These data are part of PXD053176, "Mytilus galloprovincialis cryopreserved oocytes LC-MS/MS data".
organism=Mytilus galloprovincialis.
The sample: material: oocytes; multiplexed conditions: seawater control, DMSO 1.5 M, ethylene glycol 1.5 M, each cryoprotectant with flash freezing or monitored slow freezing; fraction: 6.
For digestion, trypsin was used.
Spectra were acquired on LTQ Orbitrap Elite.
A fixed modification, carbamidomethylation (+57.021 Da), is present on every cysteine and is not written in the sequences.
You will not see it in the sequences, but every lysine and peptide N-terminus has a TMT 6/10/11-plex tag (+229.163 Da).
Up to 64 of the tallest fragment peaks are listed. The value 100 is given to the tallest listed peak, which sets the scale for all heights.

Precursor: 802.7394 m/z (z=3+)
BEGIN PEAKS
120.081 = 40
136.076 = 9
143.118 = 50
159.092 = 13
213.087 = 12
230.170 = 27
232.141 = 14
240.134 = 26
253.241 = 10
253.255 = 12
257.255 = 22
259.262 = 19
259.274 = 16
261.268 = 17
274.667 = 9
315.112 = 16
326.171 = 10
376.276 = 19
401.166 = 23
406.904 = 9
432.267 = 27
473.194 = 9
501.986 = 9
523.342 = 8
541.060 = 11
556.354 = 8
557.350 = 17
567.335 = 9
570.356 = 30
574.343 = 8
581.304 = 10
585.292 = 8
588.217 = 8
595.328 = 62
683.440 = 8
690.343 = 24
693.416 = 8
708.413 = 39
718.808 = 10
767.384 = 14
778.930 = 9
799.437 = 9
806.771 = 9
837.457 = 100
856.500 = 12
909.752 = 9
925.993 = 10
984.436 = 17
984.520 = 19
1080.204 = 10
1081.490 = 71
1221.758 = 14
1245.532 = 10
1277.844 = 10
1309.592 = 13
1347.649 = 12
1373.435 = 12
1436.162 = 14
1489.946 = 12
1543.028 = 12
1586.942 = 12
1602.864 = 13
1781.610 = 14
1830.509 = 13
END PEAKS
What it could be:
* TTYIEFIDLPGCWSYVGR, 99%
Molecular formula: C109[13C]4H165N24[15N]O31S
Theoretical neutral mass: 2405.1929 Da
Explained intensity: 45%
Cleavages seen: 11 of 17
Taxon: Mytilus galloprovincialis
Neutral mass: 2405.196 Da
Cleavage: one end was not made by the enzyme
Explained peaks:
BEGIN PEAKS
120.081 = 40 imm(F)
136.076 = 9 imm(Y)
143.118 = 50 unknown
159.092 = 13 imm(W)
213.087 = 12 unknown
230.170 = 27 cleaved tag
232.141 = 14 y2
240.134 = 26 unknown
253.241 = 10 unknown
253.255 = 12 unknown
257.255 = 22 unknown
259.262 = 19 unknown
259.274 = 16 unknown
261.268 = 17 unknown
274.667 = 9 unknown
315.112 = 16 internal PGC
326.171 = 10 internal DLP
376.276 = 19 unknown
401.166 = 23 unknown
406.904 = 9 unknown
432.267 = 27 b2
473.194 = 9 unknown
501.986 = 9 unknown
523.342 = 8 unknown
541.060 = 11 unknown
556.354 = 8 unknown
557.350 = 17 unknown
567.335 = 9 a3
570.356 = 30 unknown
574.343 = 8 unknown
581.304 = 10 y5
585.292 = 8 unknown
588.217 = 8 unknown
595.328 = 62 b3
683.440 = 8 unknown
690.343 = 24 unknown
693.416 = 8 unknown
708.413 = 39 b4
718.808 = 10 unknown
767.384 = 14 y6
778.930 = 9 unknown
799.437 = 9 unknown
806.771 = 9 unknown
837.457 = 100 b5
856.500 = 12 unknown
909.752 = 9 unknown
925.993 = 10 unknown
984.436 = 17 y8
984.520 = 19 b6
1080.204 = 10 unknown
1081.490 = 71 y9
1221.758 = 14 unknown
1245.532 = 10 unknown
1277.844 = 10 unknown
1309.592 = 13 y11
1347.649 = 12 unknown
1373.435 = 12 unknown
1436.162 = 14 unknown
1489.946 = 12 unknown
1543.028 = 12 unknown
1586.942 = 12 unknown
1602.864 = 13 unknown
1781.610 = 14 unknown
1830.509 = 13 unknown
END PEAKS